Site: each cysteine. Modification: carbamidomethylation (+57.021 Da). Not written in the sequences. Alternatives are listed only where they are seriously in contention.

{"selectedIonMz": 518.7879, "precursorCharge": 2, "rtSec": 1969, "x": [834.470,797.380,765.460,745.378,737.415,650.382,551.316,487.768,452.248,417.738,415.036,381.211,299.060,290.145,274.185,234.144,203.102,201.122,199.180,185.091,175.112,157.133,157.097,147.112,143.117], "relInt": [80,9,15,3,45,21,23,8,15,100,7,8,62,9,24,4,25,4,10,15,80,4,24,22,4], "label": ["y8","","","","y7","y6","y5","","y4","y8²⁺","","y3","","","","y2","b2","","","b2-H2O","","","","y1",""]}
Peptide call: TTPSVVAFSK
Assignment confidence: 99%
Theoretical neutral mass: 1035.5601 Da; Precursor error: +1.1 ppm; Intensity explained: 58%; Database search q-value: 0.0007; Order not fixed by the main ion series: none

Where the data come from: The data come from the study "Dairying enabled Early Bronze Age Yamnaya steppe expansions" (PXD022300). Sample conditions: organism: Homo sapiens; material: dental calculus (ancient). The protein sample was treated with trypsin for digestion. What were the spectra measured on? Q Exactive HF.